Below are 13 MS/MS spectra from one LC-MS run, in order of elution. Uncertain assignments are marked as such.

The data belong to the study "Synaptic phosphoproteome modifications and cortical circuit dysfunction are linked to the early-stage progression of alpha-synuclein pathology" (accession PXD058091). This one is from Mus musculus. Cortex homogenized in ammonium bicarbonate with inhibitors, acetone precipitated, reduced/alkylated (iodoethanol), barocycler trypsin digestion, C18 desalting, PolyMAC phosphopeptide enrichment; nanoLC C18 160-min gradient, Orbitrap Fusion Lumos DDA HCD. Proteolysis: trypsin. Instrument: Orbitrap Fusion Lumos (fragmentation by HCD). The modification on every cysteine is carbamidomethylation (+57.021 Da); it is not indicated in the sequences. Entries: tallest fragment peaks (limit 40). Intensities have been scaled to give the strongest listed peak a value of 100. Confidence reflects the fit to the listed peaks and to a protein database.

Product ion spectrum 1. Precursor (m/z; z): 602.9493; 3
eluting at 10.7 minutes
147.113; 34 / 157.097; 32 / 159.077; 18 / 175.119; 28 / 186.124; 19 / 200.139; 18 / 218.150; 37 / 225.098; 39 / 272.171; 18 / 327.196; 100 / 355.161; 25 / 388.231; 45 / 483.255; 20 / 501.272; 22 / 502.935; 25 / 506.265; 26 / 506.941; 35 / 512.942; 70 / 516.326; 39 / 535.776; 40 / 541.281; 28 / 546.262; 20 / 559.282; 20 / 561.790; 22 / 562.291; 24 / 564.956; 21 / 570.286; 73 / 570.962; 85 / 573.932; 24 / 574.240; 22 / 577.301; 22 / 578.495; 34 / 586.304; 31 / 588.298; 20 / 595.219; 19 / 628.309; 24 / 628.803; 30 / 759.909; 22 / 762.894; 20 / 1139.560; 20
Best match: S[Phospho]PGEAKSPGEAKSPGEAK 55%; SPGEAKS[Phospho]PGEAKSPGEAK 35%
What each peak is for the first candidate: 147.113: y(1)+; 200.139: y(2)-H2O+; 218.150: y(2)+; 355.161: internal PGEA; 483.255: y(5)-H2O+; 535.776: y(11)++; 570.286: parent-H3PO4+++; 588.298: y(6)+; 1139.560: y(12)-H2O+

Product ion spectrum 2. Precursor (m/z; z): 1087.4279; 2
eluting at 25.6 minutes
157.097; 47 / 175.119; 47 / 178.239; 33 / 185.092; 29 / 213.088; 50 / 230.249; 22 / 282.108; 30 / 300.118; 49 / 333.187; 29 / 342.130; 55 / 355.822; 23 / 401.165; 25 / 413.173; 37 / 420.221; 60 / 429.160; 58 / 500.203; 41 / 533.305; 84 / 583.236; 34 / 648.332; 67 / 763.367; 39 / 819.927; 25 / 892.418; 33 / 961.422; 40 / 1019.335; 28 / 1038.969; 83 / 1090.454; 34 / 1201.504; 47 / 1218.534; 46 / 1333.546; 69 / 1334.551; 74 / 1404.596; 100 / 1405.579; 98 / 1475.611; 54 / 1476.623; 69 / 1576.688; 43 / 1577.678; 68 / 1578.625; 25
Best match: SPDEATAADQES[Phospho]EDDLSASR 99%
What each peak is: 157.097: a(2)+; 175.119: y(1)+; 185.092: b(2)+; 213.088: internal PD; 282.108: b(3)-H2O+; 300.118: b(3)+; 333.187: y(3)+; 342.130: internal PDE; 401.165: a(4)+; 420.221: y(4)+; 429.160: b(4)+; 500.203: b(5)+; 533.305: y(5)+; 583.236: b(6)-H2O+; 648.332: y(6)+; 763.367: y(7)+; 892.418: y(8)+; 961.422: y(9)-H3PO4+; 1090.454: y(10)-H3PO4+; 1218.534: y(11)-H3PO4+; 1333.546: y(12)-H3PO4+; 1334.551: y(12)-H3PO4+ isotope; 1404.596: y(13)-H3PO4+; 1475.611: y(14)-H3PO4+; 1476.623: y(14)-H3PO4+ isotope; 1576.688: y(15)-H3PO4+; 1577.678: y(15)-H3PO4+ isotope

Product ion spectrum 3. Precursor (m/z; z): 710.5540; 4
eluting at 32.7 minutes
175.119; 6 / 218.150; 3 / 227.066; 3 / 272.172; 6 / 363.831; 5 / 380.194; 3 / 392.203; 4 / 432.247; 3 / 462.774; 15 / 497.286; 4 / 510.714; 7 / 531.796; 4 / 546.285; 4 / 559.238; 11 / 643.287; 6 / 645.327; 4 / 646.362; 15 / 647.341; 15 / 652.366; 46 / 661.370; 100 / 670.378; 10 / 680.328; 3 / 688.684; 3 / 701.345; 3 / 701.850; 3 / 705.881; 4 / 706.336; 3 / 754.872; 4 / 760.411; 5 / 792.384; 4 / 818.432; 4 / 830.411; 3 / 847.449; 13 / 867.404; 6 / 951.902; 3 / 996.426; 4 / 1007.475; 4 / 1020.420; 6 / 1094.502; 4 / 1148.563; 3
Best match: GMHM[Oxidation]HQVGGS[Phospho]PPASSTSSCSLTNDVAK 90%
What each peak is: 218.150: y(2)+; 432.247: y(4)+; 510.714: b(10)-H3PO4++; 546.285: y(5)+; 559.238: b(11)-H3PO4++; 643.287: b(13)-H3PO4++; 647.341: y(6)+; 760.411: y(7)+; 830.411: y(8)-NH3+; 847.449: y(8)+; 1007.475: y(9)+; 1020.420: b(10)-H3PO4+; 1094.502: y(10)+

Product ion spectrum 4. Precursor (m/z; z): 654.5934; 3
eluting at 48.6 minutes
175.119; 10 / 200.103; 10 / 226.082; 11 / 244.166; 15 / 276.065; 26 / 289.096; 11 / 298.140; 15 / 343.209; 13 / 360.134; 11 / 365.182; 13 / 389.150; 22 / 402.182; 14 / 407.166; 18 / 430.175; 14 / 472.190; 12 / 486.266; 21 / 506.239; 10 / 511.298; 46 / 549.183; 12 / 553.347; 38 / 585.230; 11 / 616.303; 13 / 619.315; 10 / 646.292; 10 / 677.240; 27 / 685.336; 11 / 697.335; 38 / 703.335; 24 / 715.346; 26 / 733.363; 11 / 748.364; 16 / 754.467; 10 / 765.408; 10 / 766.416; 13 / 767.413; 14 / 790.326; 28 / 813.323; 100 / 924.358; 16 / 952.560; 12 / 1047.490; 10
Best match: DCLCQLCAQPMSSS[Phospho]PK 75%; DCLCQLCAQPMS[Phospho]SSPK 15%; DCLCQLCAQPMSS[Phospho]SPK 10%
What each peak is for the first candidate: 244.166: y(2)+; 276.065: b(2)+; 360.134: internal CAQ; 389.150: b(3)+; 402.182: internal LCQ; 407.166: y(7)++; 549.183: b(4)+; 585.230: y(5)+; 677.240: b(5)+; 715.346: y(7)-H3PO4+; 790.326: b(6)+; 813.323: y(7)+; 924.358: y(8)-NH3+

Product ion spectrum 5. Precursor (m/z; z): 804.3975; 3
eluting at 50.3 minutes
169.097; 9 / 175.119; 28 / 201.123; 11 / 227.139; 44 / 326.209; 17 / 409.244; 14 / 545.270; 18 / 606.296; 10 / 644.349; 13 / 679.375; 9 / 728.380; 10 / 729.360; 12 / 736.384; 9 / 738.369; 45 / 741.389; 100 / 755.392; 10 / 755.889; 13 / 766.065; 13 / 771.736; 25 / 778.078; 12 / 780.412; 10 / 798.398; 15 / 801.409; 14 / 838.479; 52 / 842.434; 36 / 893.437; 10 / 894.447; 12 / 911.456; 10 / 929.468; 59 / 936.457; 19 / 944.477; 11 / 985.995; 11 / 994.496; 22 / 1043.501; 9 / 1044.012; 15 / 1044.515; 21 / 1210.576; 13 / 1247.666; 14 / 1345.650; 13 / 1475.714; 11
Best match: [Acetyl]-ALVTVSRS[Phospho]PPASGHSTPVGPTDR 70%; [Acetyl]-ALVTVS[Phospho]RSPPASGHSTPVGPTDR 20%; [Acetyl]-ALVT[Phospho]VSRSPPASGHSTPVGPTDR 5%
What each peak is for the first candidate: 169.097: internal PA; 175.119: y(1)+; 201.123: internal VT; 227.139: b(2)+; 326.209: b(3)+; 409.244: b(4)-H2O+; 545.270: y(5)+; 729.360: y(15)-H2O++; 736.384: b(15)-H3PO4++; 738.369: y(15)++; 741.389: y(7)+; 771.736: parent-H3PO4+++; 798.398: parent-H2O+++; 838.479: b(8)-H3PO4+; 842.434: y(8)+; 894.447: y(18)-H3PO4++; 911.456: y(9)-H2O+; 929.468: y(9)+; 936.457: b(8)+; 994.496: y(20)-H3PO4++; 1043.501: y(20)++; 1210.576: y(12)+; 1247.666: b(13)-H3PO4+; 1345.650: b(13)+; 1475.714: y(15)+

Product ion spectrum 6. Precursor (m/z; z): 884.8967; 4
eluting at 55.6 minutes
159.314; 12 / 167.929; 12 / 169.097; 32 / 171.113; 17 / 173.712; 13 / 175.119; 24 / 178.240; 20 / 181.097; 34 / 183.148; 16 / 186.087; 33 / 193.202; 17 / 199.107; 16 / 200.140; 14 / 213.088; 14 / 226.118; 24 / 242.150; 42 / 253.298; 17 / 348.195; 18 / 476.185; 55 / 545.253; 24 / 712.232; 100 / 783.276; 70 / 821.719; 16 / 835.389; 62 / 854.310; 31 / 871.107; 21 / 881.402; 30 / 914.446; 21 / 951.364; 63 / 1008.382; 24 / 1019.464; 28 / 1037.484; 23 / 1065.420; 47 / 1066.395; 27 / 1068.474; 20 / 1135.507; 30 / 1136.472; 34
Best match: LQLGTSQEGQGQTGSHGELLT[Phospho]PTAGGPAAGCCCR 30%; LQLGTS[Phospho]QEGQGQTGSHGELLTPTAGGPAAGCCCR 15%; LQLGTSQEGQGQTGS[Phospho]HGELLTPTAGGPAAGCCCR 15%; LQLGTSQEGQGQT[Phospho]GSHGELLTPTAGGPAAGCCCR 10%
What each peak is for the first candidate: 169.097: internal PA; 171.113: internal LG; 175.119: y(1)+; 181.097: internal PT-H2O; 186.087: internal GQ; 199.107: internal PT; 226.118: internal GPA; 242.150: b(2)+; 476.185: y(8)++; 712.232: y(5)+; 783.276: y(6)+; 854.310: y(7)+; 914.446: b(9)+; 951.364: y(8)+; 1008.382: y(9)+; 1065.420: y(10)+

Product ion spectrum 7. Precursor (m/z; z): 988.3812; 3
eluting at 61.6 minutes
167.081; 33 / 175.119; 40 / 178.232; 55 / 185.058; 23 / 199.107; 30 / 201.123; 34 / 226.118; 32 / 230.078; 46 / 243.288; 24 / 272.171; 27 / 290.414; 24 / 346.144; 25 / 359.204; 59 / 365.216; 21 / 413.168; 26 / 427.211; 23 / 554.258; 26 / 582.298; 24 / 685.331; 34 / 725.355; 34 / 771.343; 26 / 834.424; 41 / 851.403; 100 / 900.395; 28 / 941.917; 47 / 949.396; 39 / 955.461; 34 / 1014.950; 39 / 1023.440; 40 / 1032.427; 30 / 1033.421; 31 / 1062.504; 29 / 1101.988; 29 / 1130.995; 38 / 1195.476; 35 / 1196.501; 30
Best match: DNYDT[Phospho]IYTGCDMDRLTPS[Phospho]PNDSPR 30%; DNYDTIY[Phospho]TGCDMDRLTPS[Phospho]PNDSPR 20%; DNY[Phospho]DTIYTGCDMDRLTPS[Phospho]PNDSPR 15%; DNYDTIYT[Phospho]GCDMDRLTPS[Phospho]PNDSPR 15%
What each peak is for the first candidate: 175.119: y(1)+; 230.078: b(2)+; 272.171: y(2)+; 359.204: y(3)+; 685.331: y(6)+; 851.403: y(8)-H3PO4+; 900.395: y(16)-H3PO4++; 949.396: y(8)+; 1032.427: y(9)-H2O+; 1033.421: y(9)-H2O+ isotope

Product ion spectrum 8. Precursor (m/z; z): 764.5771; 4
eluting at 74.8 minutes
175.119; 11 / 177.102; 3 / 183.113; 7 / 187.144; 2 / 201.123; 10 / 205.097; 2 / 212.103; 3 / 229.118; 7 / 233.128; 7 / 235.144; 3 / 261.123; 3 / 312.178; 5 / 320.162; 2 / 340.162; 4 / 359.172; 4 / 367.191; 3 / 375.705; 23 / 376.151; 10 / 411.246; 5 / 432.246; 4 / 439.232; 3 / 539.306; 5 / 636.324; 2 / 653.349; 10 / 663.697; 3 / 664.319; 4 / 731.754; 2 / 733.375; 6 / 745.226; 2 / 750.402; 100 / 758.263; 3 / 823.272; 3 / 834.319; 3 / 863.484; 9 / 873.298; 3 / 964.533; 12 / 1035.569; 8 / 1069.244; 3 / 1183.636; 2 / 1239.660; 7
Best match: LDPYDS[Phospho]S[Phospho]EDDKEYVGFATLPNQVHR 30%; LDPY[Phospho]DSS[Phospho]EDDKEYVGFATLPNQVHR 15%; LDPY[Phospho]DS[Phospho]SEDDKEYVGFATLPNQVHR 15%; LDPYDS[Phospho]SEDDKEY[Phospho]VGFATLPNQVHR 15%
What each peak is for the first candidate: 175.119: y(1)+; 177.102: internal GF-CO; 201.123: a(2)+; 205.097: internal GF; 212.103: internal PN; 229.118: b(2)+; 233.128: internal PY-CO; 261.123: internal PY; 312.178: y(2)+; 320.162: internal YVG; 340.162: internal PNQ; 367.191: y(6)-NH3++; 375.705: y(6)++; 376.151: internal DPY; 411.246: y(3)+; 432.246: y(7)++; 439.232: internal PNQV; 539.306: y(4)+; 636.324: y(5)-NH3+; 653.349: y(5)+; 733.375: y(6)-NH3+; 750.402: y(6)+; 863.484: y(7)+; 964.533: y(8)+; 1035.569: y(9)+; 1239.660: y(11)+

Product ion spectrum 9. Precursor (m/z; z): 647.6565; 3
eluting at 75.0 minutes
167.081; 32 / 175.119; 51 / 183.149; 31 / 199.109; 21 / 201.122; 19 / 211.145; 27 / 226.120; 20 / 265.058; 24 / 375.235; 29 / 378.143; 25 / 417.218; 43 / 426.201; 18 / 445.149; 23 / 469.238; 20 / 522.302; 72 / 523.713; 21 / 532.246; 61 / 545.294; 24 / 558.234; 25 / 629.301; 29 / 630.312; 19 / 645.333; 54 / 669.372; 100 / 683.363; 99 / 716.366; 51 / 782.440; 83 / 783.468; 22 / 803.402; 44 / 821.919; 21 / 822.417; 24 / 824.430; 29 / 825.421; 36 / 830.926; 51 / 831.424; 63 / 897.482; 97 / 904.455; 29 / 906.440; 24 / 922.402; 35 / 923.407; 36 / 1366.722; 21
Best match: LPS[Phospho]PTPENKDLFFVTR 90%; LPSPT[Phospho]PENKDLFFVTR 10%
What each peak is for the first candidate: 175.119: y(1)+; 183.149: a(2)+; 211.145: b(2)+; 375.235: y(3)+; 378.143: b(3)+; 469.238: internal PENK; 522.302: y(4)+; 558.234: b(5)-H2O+; 669.372: y(5)+; 683.363: y(11)++; 897.482: y(7)+

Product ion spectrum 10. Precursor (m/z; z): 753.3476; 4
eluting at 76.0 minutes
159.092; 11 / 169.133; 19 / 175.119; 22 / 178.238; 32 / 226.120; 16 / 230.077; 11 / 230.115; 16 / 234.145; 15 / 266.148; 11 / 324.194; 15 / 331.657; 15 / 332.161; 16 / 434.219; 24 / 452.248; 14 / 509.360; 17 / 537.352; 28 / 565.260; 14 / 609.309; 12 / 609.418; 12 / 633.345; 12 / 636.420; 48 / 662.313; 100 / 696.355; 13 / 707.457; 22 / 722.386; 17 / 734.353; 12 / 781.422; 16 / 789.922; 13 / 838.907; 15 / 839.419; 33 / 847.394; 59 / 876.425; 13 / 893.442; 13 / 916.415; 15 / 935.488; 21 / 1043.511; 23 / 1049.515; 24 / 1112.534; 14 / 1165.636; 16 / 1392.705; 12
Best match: GRIPIVAQNSEEES[Phospho]PLS[Phospho]PVGQPMGMAR 85%
What each peak is: 175.119: y(1)+; 226.120: internal QP; 331.657: y(6)++; 434.219: y(4)+; 509.360: a(5)+; 537.352: b(5)+; 565.260: y(5)+; 636.420: b(6)+; 662.313: y(6)+; 707.457: b(7)+; 847.394: y(8)+; 1043.511: y(10)+; 1112.534: y(11)-H3PO4+; 1165.636: b(11)+

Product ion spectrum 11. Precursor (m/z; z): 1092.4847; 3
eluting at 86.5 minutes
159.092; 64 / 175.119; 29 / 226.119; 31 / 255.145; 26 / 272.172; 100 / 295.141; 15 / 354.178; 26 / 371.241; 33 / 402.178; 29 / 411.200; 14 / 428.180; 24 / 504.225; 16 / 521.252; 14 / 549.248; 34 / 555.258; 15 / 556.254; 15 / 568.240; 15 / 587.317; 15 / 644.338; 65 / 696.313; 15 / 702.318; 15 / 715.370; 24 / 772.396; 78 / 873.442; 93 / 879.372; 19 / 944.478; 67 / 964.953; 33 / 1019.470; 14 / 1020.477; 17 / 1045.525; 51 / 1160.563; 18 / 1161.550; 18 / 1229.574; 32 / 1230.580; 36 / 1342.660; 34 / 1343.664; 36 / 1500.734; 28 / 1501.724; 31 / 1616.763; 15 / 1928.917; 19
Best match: SGAWFFGSGPQQPSQDGTLS[Phospho]DTATGAGSEVPR 98%
What each peak is: 159.092: immonium W; 175.119: y(1)+; 226.119: internal PQ; 255.145: y(2)-NH3+; 272.172: y(2)+; 354.178: internal PQQ; 371.241: y(3)+; 402.178: b(4)+; 411.200: internal GPQQ; 428.180: internal PSQD; 521.252: a(5)+; 549.248: b(5)+; 587.317: y(5)+; 644.338: y(6)+; 696.313: b(6)+; 715.370: y(7)+; 772.396: y(8)+; 873.442: y(9)+; 879.372: b(9)-H2O+; 944.478: y(10)+; 1045.525: y(11)+; 1160.563: y(12)+; 1229.574: y(13)-H3PO4+; 1230.580: y(13)-H3PO4+ isotope; 1342.660: y(14)-H3PO4+; 1343.664: y(14)-H3PO4+ isotope; 1500.734: y(16)-H3PO4+

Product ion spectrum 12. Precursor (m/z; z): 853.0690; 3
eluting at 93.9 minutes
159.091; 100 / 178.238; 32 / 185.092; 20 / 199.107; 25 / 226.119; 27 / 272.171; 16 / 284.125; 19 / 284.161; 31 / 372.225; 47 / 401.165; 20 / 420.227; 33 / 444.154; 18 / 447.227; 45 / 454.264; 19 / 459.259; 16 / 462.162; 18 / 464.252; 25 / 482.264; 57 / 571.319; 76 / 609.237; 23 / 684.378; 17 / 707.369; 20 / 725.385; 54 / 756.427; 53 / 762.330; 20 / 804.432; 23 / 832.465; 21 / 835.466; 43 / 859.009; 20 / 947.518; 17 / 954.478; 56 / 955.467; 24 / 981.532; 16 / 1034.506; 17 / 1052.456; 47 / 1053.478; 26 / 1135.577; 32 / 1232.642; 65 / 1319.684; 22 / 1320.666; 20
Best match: RLSNAS[Phospho]ASGQWSPTSDWILSWK 40%; RLSNASAS[Phospho]GQWSPTSDWILSWK 30%; RLS[Phospho]NASASGQWSPTSDWILSWK 15%
What each peak is for the first candidate: 159.091: immonium W; 401.165: internal PTSD; 420.227: y(3)+; 762.330: b(14)++; 832.465: y(6)+; 954.478: b(10)-H3PO4+; 1052.456: b(10)+; 1135.577: y(9)+; 1232.642: y(10)+; 1319.684: y(11)+

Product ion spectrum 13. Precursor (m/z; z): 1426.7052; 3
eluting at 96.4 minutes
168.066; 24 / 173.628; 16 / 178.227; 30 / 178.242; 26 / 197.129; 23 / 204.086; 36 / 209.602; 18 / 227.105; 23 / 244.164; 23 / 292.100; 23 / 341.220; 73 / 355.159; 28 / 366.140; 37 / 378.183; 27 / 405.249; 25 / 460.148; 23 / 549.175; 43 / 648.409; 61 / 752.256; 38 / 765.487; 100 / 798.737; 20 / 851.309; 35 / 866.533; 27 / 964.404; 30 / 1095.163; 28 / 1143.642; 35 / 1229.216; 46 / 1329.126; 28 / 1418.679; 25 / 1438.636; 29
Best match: DPCSYEVLQASDIMDGPDPGAPVKLPCLPVKLS[Phospho]PPLPPK 55%
What each peak is: 244.164: y(2)+; 341.220: y(3)+; 405.249: internal PPLP; 460.148: b(4)+; 648.409: y(6)+; 752.256: b(6)+; 851.309: b(7)+; 964.404: b(8)+